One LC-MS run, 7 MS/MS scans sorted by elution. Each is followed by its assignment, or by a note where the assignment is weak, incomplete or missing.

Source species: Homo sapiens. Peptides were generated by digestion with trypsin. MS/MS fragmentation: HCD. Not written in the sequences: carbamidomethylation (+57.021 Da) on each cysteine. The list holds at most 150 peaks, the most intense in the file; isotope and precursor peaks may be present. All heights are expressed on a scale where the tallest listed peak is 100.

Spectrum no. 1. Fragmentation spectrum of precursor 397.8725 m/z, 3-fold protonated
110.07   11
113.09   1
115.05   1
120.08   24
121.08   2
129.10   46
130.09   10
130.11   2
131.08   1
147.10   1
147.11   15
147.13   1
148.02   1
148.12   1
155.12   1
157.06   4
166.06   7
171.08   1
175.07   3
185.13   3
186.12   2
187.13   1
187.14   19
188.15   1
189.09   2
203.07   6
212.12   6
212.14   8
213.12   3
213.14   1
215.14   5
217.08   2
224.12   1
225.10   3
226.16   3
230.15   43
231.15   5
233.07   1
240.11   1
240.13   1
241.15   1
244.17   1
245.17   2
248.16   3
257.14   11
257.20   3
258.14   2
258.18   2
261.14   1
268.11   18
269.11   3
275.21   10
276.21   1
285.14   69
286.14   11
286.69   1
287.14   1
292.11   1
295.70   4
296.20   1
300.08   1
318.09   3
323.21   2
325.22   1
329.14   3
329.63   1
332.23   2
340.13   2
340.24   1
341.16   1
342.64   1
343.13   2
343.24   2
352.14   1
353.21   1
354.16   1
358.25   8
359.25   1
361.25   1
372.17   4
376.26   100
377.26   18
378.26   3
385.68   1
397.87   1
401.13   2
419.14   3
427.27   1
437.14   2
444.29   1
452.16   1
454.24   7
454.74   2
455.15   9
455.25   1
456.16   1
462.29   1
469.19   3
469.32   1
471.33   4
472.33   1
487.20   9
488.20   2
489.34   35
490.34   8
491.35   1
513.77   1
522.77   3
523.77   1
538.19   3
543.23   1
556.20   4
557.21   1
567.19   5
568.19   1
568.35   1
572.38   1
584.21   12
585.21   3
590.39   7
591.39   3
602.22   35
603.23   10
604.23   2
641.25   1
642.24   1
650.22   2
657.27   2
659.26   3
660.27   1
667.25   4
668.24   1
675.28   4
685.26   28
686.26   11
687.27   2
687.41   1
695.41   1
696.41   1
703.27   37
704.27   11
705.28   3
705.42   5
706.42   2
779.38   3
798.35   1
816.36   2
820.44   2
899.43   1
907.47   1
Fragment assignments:
* 147.11 = y1
* 275.21 = y2
* 376.26 = y3
* 489.34 = y4
* 245.17 = y4 2+
* 590.39 = y5
* 295.70 = y5 2+
* 705.42 = y6
* 353.21 = y6 2+
* 820.44 = y7
* 907.47 = y8
* 454.24 = y8 2+
* 522.77 = y9 2+
* 285.14 = b2
* 372.17 = b3
* 487.20 = b4
* 602.22 = b5
* 703.27 = b6
* 352.14 = b6 2+
* 816.36 = b7
* 129.10 = y1-H2O
* 130.09 = y1-NH3
* 257.20 = y2-H2O
* 258.18 = y2-NH3
* 358.25 = y3-H2O
* 471.33 = y4-H2O
* 572.38 = y5-H2O
* 286.69 = y5-H2O 2+
* 687.41 = y6-H2O
* 513.77 = y9-H2O 2+
* 354.16 = b3-H2O
* 469.19 = b4-H2O
* 584.21 = b5-H2O
* 685.26 = b6-H2O
* 343.13 = b6-H2O 2+
* 798.35 = b7-H2O
* 257.14 = a2
* 675.28 = a6
* 397.87 = precursor 3+
* 175.07 = int SD-CO
* 187.14 = int TI-CO
* 189.09 = int DT-CO
* 203.07 = int SD
* 212.14 = int TK-H2O
* 215.14 = int TI
* 217.08 = int DT
* 225.10 = int HS
* 230.15 = int TK
* 300.08 = int SDD-H2O
* 318.09 = int SDD
* 325.22 = int ITK-H2O
* 340.13 = int HSD
* 343.24 = int ITK
* 419.14 = int SDDT
* 444.29 = int TITK
* 455.15 = int HSDD
* 110.07 = imm. H
* 120.08 = imm. F
* 121.08 = imm. F M+1
* 130.11 = y1-H2O M+1
* 148.12 = y1 M+1
* 188.15 = int TI-CO M+1
* 213.14 = int TK-H2O M+1
* 231.15 = int TK M+1
* 258.14 = a2 M+1
* 276.21 = y2 M+1
* 286.14 = b2 M+1
* 287.14 = b2 M+2
* 296.20 = y5 2+ M+1
* 359.25 = y3-H2O M+1
* 377.26 = y3 M+1
* 378.26 = y3 M+2
* 454.74 = y8 2+ M+1
* 456.16 = int HSDD M+1
* 488.20 = b4 M+1
* 490.34 = y4 M+1
* 491.35 = y4 M+2
* 585.21 = b5-H2O M+1
* 591.39 = y5 M+1
* 603.23 = b5 M+1
* 604.23 = b5 M+2
* 686.26 = b6-H2O M+1
* 687.27 = b6-H2O M+2
* 704.27 = b6 M+1
* 705.28 = b6 M+2
* 706.42 = y6 M+1
Top candidate: FHSDDTITKK
Estimated probability: 99%
Mods: none
Chemical formula: C52H82N14O18
Bonds covered: 9 of 9

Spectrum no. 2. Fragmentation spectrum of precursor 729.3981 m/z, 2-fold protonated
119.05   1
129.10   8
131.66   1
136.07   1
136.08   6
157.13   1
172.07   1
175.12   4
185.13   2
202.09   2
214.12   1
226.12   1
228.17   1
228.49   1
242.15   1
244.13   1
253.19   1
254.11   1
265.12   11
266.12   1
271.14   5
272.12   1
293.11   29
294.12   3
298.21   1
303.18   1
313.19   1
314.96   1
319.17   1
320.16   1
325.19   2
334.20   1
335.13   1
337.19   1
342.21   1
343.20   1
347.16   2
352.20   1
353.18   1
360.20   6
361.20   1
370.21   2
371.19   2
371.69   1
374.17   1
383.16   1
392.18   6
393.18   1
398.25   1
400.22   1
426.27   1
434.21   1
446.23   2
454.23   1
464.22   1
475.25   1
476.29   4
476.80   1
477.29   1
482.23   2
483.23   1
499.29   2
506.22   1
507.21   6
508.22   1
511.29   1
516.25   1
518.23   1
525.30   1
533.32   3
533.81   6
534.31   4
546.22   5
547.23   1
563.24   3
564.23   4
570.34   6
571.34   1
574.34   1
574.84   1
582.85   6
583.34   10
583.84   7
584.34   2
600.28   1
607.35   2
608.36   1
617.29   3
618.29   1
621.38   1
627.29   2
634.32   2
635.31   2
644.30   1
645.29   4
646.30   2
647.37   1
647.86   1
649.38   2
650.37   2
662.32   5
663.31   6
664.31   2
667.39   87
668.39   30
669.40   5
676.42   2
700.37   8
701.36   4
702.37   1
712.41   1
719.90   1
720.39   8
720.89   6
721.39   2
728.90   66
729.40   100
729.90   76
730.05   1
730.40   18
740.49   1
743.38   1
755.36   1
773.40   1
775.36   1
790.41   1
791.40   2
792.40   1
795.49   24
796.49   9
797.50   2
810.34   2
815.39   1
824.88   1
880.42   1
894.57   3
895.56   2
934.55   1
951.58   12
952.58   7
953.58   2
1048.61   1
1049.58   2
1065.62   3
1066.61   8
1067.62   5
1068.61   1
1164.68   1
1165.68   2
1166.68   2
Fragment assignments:
* 175.12 = y1
* 303.18 = y2
* 360.20 = y3
* 570.34 = y5
* 667.39 = y6
* 334.20 = y6 2+
* 795.49 = y7
* 398.25 = y7 2+
* 894.57 = y8
* 951.58 = y9
* 476.29 = y9 2+
* 1066.61 = y10
* 533.81 = y10 2+
* 1165.68 = y11
* 583.34 = y11 2+
* 647.86 = y12 2+
* 293.11 = b2
* 392.18 = b3
* 507.21 = b4
* 564.23 = b5
* 663.31 = b6
* 791.40 = b7
* 650.37 = y6-NH3
* 934.55 = y9-NH3
* 1049.58 = y10-NH3
* 525.30 = y10-NH3 2+
* 374.17 = b3-H2O
* 546.22 = b5-H2O
* 645.29 = b6-H2O
* 773.40 = b7-H2O
* 265.12 = a2
* 635.31 = a6
* 720.39 = precursor-H2O 2+
* 729.40 = precursor 2+
* 228.17 = int VK
* 272.12 = int VN[Deamidated]G
* 371.19 = int VN[Deamidated]GV
* 400.22 = int N[Deamidated]GVK
* 136.08 = imm. Y
* 266.12 = a2 M+1
* 294.12 = b2 M+1
* 361.20 = y3 M+1
* 393.18 = b3 M+1
* 476.80 = y9 2+ M+1
* 534.31 = y10 2+ M+1
* 547.23 = b5-H2O M+1
* 571.34 = y5 M+1
* 583.84 = y11 2+ M+1
* 584.34 = y11 2+ M+2
* 646.30 = b6-H2O M+1
* 664.31 = b6 M+1
* 668.39 = y6 M+1
* 669.40 = y6 M+2
* 720.89 = precursor-H2O 2+ M+1
* 721.39 = precursor-H2O 2+ M+2
* 729.90 = precursor 2+ M+1
* 730.40 = precursor 2+ M+2
* 792.40 = b7 M+1
* 796.49 = y7 M+1
* 797.50 = y7 M+2
* 952.58 = y9 M+1
* 953.58 = y9 M+2
* 1067.62 = y10 M+1
* 1068.61 = y10 M+2
* 1166.68 = y11 M+1
Top candidate: YEVN[Deamidated]GVKPPIGQR
Estimated probability: 90%
Mods: deamidation on N4
Chemical formula: C65H104N18O20
Bonds covered: 11 of 12

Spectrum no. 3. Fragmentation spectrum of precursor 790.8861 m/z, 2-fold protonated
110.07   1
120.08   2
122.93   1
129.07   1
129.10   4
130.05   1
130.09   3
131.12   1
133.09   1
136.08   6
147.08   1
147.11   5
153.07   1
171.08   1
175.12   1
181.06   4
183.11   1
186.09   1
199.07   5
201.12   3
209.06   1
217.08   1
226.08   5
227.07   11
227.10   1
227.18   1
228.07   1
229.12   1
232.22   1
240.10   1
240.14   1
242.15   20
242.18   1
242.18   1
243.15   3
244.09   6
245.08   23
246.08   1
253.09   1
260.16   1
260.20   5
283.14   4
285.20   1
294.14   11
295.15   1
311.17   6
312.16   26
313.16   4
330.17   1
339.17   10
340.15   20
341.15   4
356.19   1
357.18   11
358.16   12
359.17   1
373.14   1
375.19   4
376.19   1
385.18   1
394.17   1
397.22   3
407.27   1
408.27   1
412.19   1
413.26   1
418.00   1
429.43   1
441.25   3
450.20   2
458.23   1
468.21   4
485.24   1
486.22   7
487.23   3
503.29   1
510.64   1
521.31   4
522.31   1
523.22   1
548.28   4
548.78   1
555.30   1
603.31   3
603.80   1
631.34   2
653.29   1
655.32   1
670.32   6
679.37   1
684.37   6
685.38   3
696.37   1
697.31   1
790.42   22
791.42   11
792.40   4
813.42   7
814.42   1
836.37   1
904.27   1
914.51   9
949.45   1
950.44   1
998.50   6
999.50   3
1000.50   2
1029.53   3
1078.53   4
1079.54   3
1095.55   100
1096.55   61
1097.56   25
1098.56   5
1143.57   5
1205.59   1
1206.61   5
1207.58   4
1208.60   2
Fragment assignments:
* 147.11 = y1
* 260.20 = y2
* 407.27 = y3
* 521.31 = y4
* 684.37 = y5
* 813.42 = y6
* 998.50 = y8
* 1095.55 = y9
* 548.28 = y9 2+
* 244.09 = b2
* 357.18 = b3
* 486.22 = b4
* 129.10 = y1-H2O
* 130.09 = y1-NH3
* 1078.53 = y9-NH3
* 1207.58 = y10-NH3
* 226.08 = b2-H2O
* 227.07 = b2-NH3
* 339.17 = b3-H2O
* 340.15 = b3-NH3
* 468.21 = b4-H2O
* 458.23 = a4
* 186.09 = int GQ
* 227.10 = int Q[Deamidated]P
* 283.14 = int PGQ
* 412.19 = int Q[Deamidated]PGQ
* 120.08 = imm. F
* 136.08 = imm. Y
* 228.07 = b2-NH3 M+1
* 341.15 = b3-NH3 M+1
* 487.23 = b4 M+1
* 522.31 = y4 M+1
* 548.78 = y9 2+ M+1
* 685.38 = y5 M+1
* 814.42 = y6 M+1
* 999.50 = y8 M+1
* 1000.50 = y8 M+2
* 1079.54 = y9-NH3 M+1
* 1096.55 = y9 M+1
* 1097.56 = y9 M+2
* 1098.56 = y9 M+3
Top candidate: ENIQ[Deamidated]PGQEYNFLK
Estimated probability: 60%
Also possible: EN[Deamidated]IQPGQEYNFLK (confidence 40%)

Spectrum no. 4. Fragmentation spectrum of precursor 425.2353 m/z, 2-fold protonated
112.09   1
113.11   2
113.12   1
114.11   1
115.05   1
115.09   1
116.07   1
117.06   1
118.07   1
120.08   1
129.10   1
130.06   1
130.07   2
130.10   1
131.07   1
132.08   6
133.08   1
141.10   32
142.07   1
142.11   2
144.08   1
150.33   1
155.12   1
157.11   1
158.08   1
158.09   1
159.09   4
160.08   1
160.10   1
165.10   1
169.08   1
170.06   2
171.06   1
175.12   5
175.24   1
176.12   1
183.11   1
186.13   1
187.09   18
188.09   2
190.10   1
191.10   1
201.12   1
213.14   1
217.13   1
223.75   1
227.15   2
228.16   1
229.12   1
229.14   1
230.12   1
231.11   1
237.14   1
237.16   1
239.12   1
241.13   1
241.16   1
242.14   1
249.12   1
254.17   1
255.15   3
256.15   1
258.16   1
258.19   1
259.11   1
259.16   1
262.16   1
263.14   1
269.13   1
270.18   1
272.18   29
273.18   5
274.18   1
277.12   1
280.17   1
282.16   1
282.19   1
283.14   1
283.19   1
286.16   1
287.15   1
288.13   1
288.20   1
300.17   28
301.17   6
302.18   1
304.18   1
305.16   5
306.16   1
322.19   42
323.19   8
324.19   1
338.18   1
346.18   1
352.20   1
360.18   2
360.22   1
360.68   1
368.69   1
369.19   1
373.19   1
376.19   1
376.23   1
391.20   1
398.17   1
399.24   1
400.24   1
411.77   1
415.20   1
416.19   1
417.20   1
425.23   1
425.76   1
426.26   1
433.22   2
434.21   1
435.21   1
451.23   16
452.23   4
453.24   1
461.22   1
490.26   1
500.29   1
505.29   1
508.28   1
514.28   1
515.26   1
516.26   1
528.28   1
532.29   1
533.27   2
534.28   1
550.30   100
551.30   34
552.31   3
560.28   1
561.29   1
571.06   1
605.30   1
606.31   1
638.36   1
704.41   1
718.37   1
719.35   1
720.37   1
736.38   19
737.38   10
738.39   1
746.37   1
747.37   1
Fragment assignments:
* 175.12 = y1
* 322.19 = y2
* 451.23 = y3
* 550.30 = y4
* 736.38 = y5
* 368.69 = y5 2+
* 300.17 = b2
* 399.24 = b3
* 528.28 = b4
* 157.11 = y1-H2O
* 158.09 = y1-NH3
* 304.18 = y2-H2O
* 305.16 = y2-NH3
* 433.22 = y3-H2O
* 434.21 = y3-NH3
* 532.29 = y4-H2O
* 533.27 = y4-NH3
* 718.37 = y5-H2O
* 719.35 = y5-NH3
* 360.18 = y5-NH3 2+
* 282.16 = b2-H2O
* 272.18 = a2
* 500.29 = a4
* 425.23 = precursor 2+
* 201.12 = int VE-CO
* 229.12 = int VE
* 249.12 = int EF-CO
* 258.16 = int WV-CO
* 259.11 = int EF-H2O
* 277.12 = int EF
* 286.16 = int WV
* 376.19 = int VEF
* 415.20 = int WVE
* 112.09 = imm. R-NH3
* 120.08 = imm. F
* 159.09 = imm. W
* 160.10 = imm. W M+1
* 176.12 = y1 M+1
* 230.12 = int VE M+1
* 259.16 = int WV-CO M+1
* 273.18 = a2 M+1
* 274.18 = a2 M+2
* 301.17 = b2 M+1
* 302.18 = b2 M+2
* 306.16 = y2-NH3 M+1
* 323.19 = y2 M+1
* 324.19 = y2 M+2
* 360.68 = y5-NH3 2+ M+1
* 369.19 = y5 2+ M+1
* 400.24 = b3 M+1
* 435.21 = y3-NH3 M+1
* 452.23 = y3 M+1
* 453.24 = y3 M+2
* 534.28 = y4-NH3 M+1
* 551.30 = y4 M+1
* 552.31 = y4 M+2
* 737.38 = y5 M+1
* 738.39 = y5 M+2
Top candidate: LWVEFR
Estimated probability: 99%
Mods: none
Chemical formula: C42H60N10O9
Bonds covered: 5 of 5

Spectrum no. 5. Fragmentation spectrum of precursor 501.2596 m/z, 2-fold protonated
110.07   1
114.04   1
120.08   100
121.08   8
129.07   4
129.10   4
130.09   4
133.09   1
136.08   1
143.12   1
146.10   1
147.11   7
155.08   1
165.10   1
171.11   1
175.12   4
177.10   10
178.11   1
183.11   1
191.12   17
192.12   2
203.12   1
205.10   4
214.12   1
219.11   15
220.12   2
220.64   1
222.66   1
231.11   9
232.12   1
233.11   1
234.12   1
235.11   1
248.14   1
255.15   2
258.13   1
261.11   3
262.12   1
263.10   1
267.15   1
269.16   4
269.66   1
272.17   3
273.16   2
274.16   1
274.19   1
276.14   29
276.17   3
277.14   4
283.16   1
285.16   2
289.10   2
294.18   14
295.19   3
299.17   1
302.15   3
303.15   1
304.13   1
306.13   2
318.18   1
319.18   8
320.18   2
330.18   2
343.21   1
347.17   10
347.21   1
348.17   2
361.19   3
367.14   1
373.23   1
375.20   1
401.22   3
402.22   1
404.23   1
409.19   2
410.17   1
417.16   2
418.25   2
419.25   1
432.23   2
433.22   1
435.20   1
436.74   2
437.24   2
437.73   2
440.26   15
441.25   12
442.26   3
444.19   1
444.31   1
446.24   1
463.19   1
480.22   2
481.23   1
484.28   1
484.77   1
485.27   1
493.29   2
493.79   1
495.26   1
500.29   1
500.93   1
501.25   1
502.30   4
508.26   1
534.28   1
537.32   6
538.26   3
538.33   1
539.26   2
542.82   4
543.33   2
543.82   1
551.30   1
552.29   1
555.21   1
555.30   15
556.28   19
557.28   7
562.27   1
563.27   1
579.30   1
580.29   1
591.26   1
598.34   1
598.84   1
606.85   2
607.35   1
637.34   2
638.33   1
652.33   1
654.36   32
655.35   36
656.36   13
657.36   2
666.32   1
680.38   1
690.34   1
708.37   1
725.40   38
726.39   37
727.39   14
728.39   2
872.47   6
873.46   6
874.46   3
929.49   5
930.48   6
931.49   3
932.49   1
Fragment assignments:
* 147.11 = y1
* 294.18 = y2
* 441.25 = y3
* 556.28 = y4
* 655.35 = y5
* 726.39 = y6
* 873.46 = y7
* 930.48 = y8
* 129.07 = b2
* 276.14 = b3
* 347.17 = b4
* 446.24 = b5
* 129.10 = y1-H2O
* 130.09 = y1-NH3
* 276.17 = y2-H2O
* 638.33 = y5-NH3
* 258.13 = b3-H2O
* 690.34 = b7-H2O
* 248.14 = a3
* 319.18 = a4
* 418.25 = a5
* 143.12 = int AV-CO
* 171.11 = int AV
* 177.10 = int GF-CO
* 191.12 = int FA-CO
* 205.10 = int GF
* 219.11 = int FA
* 235.11 = int N[Deamidated]F-CO
* 263.10 = int N[Deamidated]F
* 318.18 = int FAV
* 375.20 = int GFAV
* 410.17 = int N[Deamidated]FF
* 120.08 = imm. F
* 121.08 = imm. F M+1
* 178.11 = int GF-CO M+1
* 192.12 = int FA-CO M+1
* 220.12 = int FA M+1
* 277.14 = b3 M+1
* 295.19 = y2 M+1
* 320.18 = a4 M+1
* 348.17 = b4 M+1
* 419.25 = a5 M+1
* 442.26 = y3 M+1
* 557.28 = y4 M+1
* 656.36 = y5 M+1
* 657.36 = y5 M+2
* 727.39 = y6 M+1
* 728.39 = y6 M+2
* 874.46 = y7 M+1
* 931.49 = y8 M+1
* 932.49 = y8 M+2
Top candidate: AGFAVN[Deamidated]FFK
Estimated probability: 99%
Mods: deamidation on N6
Chemical formula: C50H68N10O12
Bonds covered: 8 of 8

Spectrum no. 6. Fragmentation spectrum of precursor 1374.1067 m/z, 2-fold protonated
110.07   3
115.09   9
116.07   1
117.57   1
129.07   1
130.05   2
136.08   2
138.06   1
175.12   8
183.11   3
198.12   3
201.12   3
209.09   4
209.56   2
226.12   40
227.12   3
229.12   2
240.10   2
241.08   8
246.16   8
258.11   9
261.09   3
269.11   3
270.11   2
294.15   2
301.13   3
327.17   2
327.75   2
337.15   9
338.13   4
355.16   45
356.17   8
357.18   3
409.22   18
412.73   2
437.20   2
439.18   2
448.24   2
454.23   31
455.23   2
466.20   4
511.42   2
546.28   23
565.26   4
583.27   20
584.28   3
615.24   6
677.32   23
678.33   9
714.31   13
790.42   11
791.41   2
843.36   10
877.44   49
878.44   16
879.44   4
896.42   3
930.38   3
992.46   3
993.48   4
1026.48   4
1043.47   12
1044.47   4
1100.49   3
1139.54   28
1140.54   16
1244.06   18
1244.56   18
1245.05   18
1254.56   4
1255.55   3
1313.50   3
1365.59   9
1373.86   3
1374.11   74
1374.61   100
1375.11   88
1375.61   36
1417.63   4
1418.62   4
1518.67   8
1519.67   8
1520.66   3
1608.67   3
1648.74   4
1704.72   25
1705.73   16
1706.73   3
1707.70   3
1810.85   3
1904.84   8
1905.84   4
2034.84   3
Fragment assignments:
* 175.12 = y1
* 246.16 = y2
* 409.22 = y3
* 546.28 = y4
* 677.32 = y5
* 790.42 = y6
* 877.44 = y7
* 992.46 = y8
* 1139.54 = y9
* 1254.56 = y10
* 1417.63 = y11
* 1518.67 = y12
* 1704.72 = y14
* 1904.84 = y16
* 1244.06 = y21 2+
* 261.09 = b2
* 615.24 = b5
* 714.31 = b6
* 843.36 = b7
* 930.38 = b8
* 1043.47 = b9
* 1100.49 = b10
* 1608.67 = b14
* 1365.59 = precursor-NH3 2+
* 1374.11 = precursor 2+
* 183.11 = int SL-H2O
* 198.12 = int PQ-CO
* 201.12 = int SL
* 226.12 = int PQ
* 229.12 = int EV
* 240.10 = int QE-H2O
* 258.11 = int QE
* 269.11 = int MH
* 301.13 = int HY
* 337.15 = int EPQ-H2O
* 355.16 = int EPQ
* 357.18 = int QEV
* 454.23 = int PQEV
* 583.27 = int PQEVE
* 110.07 = imm. H
* 136.08 = imm. Y
* 227.12 = int PQ M+1
* 356.17 = int EPQ M+1
* 455.23 = int PQEV M+1
* 584.28 = int PQEVE M+1
* 678.33 = y5 M+1
* 791.41 = y6 M+1
* 878.44 = y7 M+1
* 879.44 = y7 M+2
* 1044.47 = b9 M+1
* 1140.54 = y9 M+1
* 1244.56 = y21 2+ M+1
* 1245.05 = y21 2+ M+2
* 1374.61 = precursor 2+ M+1
* 1375.11 = precursor 2+ M+2
* 1375.61 = precursor 2+ M+3
* 1418.62 = y11 M+1
* 1519.67 = y12 M+1
* 1520.66 = y12 M+2
* 1705.73 = y14 M+1
* 1706.73 = y14 M+2
* 1905.84 = y16 M+1
Top candidate: MEPQEVESLGETYDFDSIMHYAR
Estimated probability: 99%
Mods: none
Chemical formula: C119H175N29O42S2
Bonds covered: 19 of 22

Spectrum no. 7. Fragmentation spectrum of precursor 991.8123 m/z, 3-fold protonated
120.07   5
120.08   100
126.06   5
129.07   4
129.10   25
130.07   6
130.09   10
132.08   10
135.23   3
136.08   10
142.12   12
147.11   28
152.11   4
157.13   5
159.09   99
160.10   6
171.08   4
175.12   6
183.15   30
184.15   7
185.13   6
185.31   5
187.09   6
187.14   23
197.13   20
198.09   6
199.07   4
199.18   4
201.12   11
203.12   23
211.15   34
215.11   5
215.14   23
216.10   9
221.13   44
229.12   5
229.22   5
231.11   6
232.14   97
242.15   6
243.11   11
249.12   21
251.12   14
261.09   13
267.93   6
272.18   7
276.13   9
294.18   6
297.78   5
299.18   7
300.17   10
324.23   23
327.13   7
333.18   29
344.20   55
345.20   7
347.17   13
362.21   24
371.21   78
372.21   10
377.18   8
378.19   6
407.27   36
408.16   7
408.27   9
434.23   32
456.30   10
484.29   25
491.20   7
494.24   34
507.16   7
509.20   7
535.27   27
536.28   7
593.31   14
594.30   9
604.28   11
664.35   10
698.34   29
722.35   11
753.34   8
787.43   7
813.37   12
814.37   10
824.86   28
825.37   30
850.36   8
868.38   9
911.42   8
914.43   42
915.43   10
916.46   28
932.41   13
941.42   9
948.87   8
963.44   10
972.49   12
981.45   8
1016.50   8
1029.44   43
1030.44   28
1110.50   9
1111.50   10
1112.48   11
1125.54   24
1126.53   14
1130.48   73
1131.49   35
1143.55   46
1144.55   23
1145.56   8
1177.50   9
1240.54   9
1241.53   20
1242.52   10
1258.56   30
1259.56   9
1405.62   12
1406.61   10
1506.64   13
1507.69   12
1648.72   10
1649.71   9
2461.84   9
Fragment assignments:
* 147.11 = y1
* 333.18 = y3
* 434.23 = y4
* 535.27 = y5
* 698.34 = y6
* 813.37 = y7
* 914.43 = y8
* 1029.44 = y9
* 1130.48 = y10
* 1258.56 = y11
* 1405.62 = y12
* 1506.64 = y13
* 185.13 = b2
* 371.21 = b3
* 484.29 = b4
* 1143.55 = b10
* 129.10 = y1-H2O
* 130.09 = y1-NH3
* 130.07 = y2-NH3 2+
* 1112.48 = y10-H2O
* 1240.54 = y11-H2O
* 1241.53 = y11-NH3
* 911.42 = b8-NH3
* 1125.54 = b10-H2O
* 157.13 = a2
* 456.30 = a4
* 183.15 = int PL-CO
* 187.14 = int LT-CO
* 197.13 = int LT-H2O
* 198.09 = int QS-H2O
* 201.12 = int LS
* 211.15 = int PL
* 215.14 = int LT
* 216.10 = int QS
* 221.13 = int TF-CO
* 231.11 = int TF-H2O
* 243.11 = int NQ
* 249.12 = int TF
* 272.18 = int LW-CO
* 276.13 = int FQ
* 300.17 = int LW
* 324.23 = int PLL
* 344.20 = int LTF-H2O
* 362.21 = int LTF
* 377.18 = int TFQ
* 120.08 = imm. F
* 136.08 = imm. Y
* 159.09 = imm. W
* 160.10 = imm. W M+1
* 184.15 = int PL-CO M+1
* 345.20 = int LTF-H2O M+1
* 372.21 = b3 M+1
* 536.28 = y5 M+1
* 814.37 = y7 M+1
* 915.43 = y8 M+1
* 1030.44 = y9 M+1
* 1131.49 = y10 M+1
* 1144.55 = b10 M+1
* 1145.56 = b10 M+2
* 1242.52 = y11-NH3 M+1
* 1259.56 = y11 M+1
* 1406.61 = y12 M+1
Top candidate: ALWLSDNQSQPLLTFQTDTDYTTGEK with an M+1 precursor
Estimated probability: 90%
Mods: none
Chemical formula: C131H198N32O47
Bonds covered: 16 of 25